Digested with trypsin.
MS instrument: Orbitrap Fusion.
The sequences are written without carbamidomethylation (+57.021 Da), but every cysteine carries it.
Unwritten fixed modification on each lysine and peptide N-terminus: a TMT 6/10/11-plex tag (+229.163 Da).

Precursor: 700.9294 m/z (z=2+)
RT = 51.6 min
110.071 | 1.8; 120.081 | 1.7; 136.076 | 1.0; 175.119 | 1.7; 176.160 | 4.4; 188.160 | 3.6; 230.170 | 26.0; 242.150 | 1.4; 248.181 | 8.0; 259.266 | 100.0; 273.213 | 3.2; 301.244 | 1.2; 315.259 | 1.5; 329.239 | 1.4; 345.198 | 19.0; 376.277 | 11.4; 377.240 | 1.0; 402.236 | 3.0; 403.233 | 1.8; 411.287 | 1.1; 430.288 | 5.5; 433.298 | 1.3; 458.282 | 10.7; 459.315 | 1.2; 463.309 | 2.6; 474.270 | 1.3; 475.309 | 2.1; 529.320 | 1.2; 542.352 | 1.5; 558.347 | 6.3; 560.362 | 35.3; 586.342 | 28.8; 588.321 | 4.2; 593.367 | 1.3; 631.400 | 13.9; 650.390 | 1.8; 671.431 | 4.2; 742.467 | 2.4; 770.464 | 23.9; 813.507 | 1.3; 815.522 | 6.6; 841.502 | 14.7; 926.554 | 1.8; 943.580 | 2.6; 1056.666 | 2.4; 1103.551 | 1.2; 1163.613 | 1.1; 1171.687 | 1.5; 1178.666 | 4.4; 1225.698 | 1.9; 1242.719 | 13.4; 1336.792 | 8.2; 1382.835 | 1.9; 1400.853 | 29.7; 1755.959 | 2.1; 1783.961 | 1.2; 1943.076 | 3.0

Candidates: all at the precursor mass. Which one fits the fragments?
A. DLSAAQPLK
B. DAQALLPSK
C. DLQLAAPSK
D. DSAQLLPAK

C
Matched ions (b and y): 5 for A, 6 for B, 12 for C and 3 for D.

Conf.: 0.99
Labelled peaks: y1 (376.277) | y2 (463.309) | y3 (560.362) | y4 (631.400) | y6 (815.522) | y7 (943.580) | y8 (1056.666) | b1 (345.198) | b2 (458.282) | b3 (586.342) | b5 (770.464) | b6 (841.502) | y3-H2O (542.352) | y7-NH3 (926.554) | a2 (430.288) | a3 (558.347) | a5 (742.467) | a6 (813.507) | prec (1400.853) | int(LQ) (242.150) | tag ion (230.170)